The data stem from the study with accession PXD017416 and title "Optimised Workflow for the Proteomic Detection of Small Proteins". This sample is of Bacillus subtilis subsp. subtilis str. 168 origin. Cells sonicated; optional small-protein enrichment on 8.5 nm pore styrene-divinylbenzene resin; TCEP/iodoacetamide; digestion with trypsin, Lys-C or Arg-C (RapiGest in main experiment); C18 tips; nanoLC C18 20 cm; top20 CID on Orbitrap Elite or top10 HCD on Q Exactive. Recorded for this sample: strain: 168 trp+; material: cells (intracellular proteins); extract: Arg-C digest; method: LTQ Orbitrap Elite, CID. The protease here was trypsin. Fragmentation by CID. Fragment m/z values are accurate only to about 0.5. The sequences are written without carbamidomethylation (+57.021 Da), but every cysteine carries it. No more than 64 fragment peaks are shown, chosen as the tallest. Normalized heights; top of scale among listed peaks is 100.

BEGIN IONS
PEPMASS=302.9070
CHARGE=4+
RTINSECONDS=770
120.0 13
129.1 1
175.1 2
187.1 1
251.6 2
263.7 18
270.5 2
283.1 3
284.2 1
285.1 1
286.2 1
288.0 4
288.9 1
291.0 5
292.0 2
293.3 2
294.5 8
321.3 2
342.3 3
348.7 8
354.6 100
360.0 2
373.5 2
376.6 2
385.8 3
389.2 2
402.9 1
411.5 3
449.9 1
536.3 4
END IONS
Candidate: FYKEDTHIR
Match confidence: 99%
Other candidates: none close
Modifications: none | Elemental formula: C55H81N15O16 | Calculated mass: 1207.5986 Da | Error: +0.3 ppm | Explained intensity: 76% | Bond coverage: 5 of 8 | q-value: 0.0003 | Taxon: Bacillus subtilis
Annotation: [(175.1, "y1"), (288.0, "y2"), (263.7, "y4²⁺"), (385.8, "y6²⁺"), (354.6, "y8³⁺"), (342.3, "b5²⁺"), (348.7, "y8-H2O³⁺"), (283.1, "a2"), (120.0, "imm. F")]